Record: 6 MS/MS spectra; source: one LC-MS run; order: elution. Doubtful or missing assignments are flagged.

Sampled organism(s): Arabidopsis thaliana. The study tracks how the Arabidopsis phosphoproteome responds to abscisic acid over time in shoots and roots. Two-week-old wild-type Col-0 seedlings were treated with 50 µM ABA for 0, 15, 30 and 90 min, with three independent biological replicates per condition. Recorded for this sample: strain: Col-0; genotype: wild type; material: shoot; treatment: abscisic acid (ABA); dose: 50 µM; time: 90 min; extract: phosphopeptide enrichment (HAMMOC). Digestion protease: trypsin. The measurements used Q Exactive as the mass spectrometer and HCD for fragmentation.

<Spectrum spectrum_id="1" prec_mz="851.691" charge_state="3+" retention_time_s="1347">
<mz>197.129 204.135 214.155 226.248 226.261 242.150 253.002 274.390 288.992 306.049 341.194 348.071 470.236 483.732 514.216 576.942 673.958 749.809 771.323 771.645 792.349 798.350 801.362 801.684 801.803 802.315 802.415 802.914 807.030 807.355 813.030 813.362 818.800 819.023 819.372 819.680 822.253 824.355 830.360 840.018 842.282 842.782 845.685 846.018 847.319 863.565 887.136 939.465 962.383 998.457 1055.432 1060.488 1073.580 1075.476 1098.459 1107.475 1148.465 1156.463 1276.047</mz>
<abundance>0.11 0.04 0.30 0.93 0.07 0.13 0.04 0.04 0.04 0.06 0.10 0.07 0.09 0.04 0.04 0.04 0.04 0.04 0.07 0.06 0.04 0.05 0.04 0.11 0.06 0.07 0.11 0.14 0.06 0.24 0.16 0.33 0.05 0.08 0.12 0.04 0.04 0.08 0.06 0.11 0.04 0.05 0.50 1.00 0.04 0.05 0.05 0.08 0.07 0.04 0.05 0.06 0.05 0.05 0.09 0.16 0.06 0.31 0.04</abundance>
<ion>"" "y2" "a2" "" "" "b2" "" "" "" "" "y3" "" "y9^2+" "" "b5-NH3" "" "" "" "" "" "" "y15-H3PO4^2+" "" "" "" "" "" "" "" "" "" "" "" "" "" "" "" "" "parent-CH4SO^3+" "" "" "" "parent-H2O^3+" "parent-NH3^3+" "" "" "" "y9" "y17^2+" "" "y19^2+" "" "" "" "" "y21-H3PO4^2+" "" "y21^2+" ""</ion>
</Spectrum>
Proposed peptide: QISDSVTEHM[Oxidation]ESSS[Phospho]PSGNKDHGK
Est. probability: 55%
Other candidates: QISDSVTEHM[Oxidation]ES[Phospho]SSPSGNKDHGK (15%); QISDSVTEHM[Oxidation]ESS[Phospho]SPSGNKDHGK (15%); QISDSVT[Phospho]EHM[Oxidation]ESSSPSGNKDHGK (5%)
Measured neutral mass: 2552.051 Da

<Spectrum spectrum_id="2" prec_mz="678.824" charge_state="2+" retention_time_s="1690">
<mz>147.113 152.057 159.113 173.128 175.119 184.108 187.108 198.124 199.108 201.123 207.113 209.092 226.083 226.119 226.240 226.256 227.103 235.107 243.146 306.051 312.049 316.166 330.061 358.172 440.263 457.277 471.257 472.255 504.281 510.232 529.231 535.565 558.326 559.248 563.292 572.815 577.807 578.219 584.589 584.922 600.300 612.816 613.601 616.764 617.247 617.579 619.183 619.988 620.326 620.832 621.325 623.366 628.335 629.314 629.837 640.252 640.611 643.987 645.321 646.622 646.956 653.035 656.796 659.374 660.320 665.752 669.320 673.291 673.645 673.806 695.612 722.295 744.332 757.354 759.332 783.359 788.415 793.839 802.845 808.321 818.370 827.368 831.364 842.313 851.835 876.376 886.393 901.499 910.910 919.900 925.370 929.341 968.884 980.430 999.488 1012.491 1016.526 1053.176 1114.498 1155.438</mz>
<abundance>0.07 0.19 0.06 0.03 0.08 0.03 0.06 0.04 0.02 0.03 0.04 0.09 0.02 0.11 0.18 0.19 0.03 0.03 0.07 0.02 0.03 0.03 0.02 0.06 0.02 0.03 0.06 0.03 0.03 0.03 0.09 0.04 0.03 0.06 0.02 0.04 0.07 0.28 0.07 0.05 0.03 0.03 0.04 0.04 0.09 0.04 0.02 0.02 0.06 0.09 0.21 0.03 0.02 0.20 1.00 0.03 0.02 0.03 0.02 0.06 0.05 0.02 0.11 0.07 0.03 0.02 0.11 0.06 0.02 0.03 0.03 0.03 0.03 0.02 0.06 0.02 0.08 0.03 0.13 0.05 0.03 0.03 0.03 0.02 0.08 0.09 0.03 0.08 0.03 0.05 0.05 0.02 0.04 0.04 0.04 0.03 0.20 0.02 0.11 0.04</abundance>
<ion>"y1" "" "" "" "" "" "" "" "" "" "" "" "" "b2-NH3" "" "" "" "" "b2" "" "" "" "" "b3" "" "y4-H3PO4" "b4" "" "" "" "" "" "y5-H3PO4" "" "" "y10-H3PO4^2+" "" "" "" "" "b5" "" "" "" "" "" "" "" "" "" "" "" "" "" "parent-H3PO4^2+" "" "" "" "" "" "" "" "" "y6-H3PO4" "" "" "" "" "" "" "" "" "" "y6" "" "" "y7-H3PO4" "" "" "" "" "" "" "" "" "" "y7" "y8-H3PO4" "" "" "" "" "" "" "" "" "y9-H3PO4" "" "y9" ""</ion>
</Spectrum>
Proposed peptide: NKDLETTIS[Phospho]QK
Est. probability: 90%
Other candidates: NKDLETT[Phospho]ISQK (5%)
Share of listed intensity explained: 31%; Measured neutral mass: 1355.633 Da

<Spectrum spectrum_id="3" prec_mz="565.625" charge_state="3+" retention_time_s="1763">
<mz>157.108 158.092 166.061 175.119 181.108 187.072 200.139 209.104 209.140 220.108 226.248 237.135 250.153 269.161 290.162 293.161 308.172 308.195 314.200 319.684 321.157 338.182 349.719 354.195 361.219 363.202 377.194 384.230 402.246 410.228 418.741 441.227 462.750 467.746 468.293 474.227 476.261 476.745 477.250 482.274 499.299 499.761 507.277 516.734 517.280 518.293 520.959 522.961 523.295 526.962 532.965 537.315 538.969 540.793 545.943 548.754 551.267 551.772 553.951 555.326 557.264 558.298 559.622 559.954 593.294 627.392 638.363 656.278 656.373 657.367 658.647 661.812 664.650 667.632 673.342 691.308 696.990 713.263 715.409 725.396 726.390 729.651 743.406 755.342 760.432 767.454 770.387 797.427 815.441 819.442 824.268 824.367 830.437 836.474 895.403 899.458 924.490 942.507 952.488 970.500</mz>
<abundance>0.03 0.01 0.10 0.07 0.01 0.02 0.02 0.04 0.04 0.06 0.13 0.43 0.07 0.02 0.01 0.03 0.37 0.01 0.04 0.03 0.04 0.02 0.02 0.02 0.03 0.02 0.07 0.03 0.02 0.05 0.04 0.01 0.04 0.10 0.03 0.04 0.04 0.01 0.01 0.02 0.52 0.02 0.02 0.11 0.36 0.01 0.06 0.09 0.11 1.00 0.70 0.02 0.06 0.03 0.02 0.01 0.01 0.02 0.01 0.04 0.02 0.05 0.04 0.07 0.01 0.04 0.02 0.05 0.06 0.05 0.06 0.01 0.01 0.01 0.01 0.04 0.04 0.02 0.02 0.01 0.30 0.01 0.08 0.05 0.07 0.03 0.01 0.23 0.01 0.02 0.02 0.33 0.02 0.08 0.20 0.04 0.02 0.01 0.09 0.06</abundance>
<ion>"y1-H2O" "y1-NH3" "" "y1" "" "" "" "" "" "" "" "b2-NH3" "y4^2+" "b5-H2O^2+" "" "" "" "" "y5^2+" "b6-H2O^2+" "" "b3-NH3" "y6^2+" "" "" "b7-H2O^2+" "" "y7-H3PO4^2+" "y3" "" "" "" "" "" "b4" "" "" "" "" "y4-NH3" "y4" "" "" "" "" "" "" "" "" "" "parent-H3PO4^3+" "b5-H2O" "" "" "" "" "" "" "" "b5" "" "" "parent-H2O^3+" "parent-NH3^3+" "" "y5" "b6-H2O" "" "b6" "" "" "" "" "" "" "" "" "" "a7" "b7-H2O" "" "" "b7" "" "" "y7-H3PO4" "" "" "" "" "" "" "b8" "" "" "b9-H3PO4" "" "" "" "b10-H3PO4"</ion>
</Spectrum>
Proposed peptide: RPTISTSSS[Phospho]AKPLNR
Est. probability: 98%
Share of listed intensity explained: 34%; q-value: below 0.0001; Measured neutral mass: 1693.853 Da

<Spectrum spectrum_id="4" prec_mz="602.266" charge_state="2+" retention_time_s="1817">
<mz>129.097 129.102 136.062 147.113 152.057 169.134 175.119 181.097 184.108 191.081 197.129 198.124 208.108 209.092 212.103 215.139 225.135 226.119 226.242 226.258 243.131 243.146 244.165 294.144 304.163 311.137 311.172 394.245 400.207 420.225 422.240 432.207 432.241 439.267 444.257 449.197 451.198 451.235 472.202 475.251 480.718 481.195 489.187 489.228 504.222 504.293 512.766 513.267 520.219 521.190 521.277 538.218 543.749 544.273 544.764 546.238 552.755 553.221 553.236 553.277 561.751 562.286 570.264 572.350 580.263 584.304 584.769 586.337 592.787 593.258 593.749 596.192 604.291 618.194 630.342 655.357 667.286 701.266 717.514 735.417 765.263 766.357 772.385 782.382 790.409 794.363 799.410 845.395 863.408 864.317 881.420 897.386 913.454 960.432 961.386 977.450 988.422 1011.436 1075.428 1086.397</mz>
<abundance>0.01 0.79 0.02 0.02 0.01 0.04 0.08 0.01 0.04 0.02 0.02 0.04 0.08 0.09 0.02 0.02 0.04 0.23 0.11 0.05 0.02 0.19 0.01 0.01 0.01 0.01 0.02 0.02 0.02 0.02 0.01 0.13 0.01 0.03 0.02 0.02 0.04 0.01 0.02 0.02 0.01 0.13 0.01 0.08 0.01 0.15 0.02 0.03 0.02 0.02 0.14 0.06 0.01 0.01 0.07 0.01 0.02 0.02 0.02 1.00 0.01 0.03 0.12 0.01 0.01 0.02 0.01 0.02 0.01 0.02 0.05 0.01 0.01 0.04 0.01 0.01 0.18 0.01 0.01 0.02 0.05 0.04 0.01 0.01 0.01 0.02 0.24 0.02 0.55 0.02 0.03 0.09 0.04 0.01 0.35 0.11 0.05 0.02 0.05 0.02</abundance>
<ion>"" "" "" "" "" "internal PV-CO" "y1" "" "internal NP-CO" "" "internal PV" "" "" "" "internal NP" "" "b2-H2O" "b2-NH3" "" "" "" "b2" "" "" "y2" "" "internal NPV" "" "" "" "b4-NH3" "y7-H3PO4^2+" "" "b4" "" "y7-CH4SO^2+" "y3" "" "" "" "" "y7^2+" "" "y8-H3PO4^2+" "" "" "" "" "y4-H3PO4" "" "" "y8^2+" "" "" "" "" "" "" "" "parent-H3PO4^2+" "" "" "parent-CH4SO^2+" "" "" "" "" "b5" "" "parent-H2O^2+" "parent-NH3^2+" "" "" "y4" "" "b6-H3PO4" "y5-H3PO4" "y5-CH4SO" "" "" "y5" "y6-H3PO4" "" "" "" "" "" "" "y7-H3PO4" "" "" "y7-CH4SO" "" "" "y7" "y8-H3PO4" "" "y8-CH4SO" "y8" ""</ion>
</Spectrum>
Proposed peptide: KNPVFS[Phospho]M[Oxidation]ER
Est. probability: 99%
Share of listed intensity explained: 60%; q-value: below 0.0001; Measured neutral mass: 1202.517 Da

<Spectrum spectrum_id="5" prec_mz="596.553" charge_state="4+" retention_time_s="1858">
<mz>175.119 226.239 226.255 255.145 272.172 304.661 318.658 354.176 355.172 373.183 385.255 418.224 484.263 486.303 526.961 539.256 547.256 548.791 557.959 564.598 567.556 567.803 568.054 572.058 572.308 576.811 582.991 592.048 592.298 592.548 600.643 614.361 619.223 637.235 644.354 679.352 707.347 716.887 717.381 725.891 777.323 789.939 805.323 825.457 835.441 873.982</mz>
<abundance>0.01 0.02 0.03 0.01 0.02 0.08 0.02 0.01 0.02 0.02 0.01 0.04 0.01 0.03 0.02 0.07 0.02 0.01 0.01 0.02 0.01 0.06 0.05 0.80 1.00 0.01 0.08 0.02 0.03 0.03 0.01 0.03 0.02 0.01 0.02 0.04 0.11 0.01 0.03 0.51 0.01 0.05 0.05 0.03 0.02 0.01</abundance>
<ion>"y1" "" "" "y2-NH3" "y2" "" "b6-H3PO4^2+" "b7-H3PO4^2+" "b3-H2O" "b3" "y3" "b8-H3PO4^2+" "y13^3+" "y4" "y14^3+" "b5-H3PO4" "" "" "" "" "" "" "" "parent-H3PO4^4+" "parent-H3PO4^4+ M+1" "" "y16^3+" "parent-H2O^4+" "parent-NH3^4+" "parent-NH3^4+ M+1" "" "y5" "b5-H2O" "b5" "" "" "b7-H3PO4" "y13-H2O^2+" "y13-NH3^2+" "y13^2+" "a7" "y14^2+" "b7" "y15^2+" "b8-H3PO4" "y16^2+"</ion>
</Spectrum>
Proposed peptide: RESPS[Phospho]PAKPSRPSPSQQTIPR
Est. probability: 75%
Other candidates: RES[Phospho]PSPAKPSRPSPSQQTIPR (20%)
Measured neutral mass: 2382.183 Da

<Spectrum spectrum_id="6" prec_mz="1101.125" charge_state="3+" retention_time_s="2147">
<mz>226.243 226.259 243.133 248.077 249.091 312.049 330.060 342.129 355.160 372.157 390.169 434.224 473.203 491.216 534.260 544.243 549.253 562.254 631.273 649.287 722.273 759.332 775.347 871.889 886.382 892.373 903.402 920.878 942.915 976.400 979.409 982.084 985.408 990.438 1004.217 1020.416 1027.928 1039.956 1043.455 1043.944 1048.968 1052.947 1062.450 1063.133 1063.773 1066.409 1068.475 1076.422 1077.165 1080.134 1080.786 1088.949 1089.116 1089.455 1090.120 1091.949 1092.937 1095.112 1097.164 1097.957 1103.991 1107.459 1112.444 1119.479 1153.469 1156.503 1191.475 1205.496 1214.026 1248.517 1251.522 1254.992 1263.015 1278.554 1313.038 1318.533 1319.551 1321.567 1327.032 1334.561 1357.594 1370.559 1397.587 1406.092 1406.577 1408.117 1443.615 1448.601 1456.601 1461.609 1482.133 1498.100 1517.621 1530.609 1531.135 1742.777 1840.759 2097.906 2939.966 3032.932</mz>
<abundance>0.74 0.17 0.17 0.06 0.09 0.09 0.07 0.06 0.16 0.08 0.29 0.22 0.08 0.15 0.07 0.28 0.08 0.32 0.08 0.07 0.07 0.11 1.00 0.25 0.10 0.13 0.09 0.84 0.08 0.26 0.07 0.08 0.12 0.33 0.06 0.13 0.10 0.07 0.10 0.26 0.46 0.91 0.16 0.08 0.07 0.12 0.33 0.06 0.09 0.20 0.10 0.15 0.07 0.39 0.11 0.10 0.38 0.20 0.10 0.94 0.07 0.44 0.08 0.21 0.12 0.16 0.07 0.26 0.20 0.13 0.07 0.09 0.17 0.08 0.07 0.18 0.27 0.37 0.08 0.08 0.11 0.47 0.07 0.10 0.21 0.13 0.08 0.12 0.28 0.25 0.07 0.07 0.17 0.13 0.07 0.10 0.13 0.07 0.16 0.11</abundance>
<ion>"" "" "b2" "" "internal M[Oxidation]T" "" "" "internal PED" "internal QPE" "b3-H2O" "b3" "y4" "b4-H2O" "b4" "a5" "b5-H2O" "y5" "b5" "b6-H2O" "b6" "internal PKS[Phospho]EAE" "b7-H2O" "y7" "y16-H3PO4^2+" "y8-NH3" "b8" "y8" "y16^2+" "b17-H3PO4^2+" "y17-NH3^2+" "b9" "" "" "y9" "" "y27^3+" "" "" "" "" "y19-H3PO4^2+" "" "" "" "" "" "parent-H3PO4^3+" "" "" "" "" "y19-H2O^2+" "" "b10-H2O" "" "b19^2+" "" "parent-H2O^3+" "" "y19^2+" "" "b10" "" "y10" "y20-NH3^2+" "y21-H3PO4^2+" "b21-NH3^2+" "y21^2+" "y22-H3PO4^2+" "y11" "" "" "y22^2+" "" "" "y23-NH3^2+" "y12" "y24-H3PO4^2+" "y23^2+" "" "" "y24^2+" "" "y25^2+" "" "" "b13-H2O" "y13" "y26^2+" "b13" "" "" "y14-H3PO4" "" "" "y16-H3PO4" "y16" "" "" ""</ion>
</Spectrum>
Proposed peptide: LEM[Oxidation]TASQDSQPEQPKS[Phospho]EAEESQPEDSEAK
Est. probability: 99%
Share of listed intensity explained: 67%; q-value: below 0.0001; Measured neutral mass: 3300.353 Da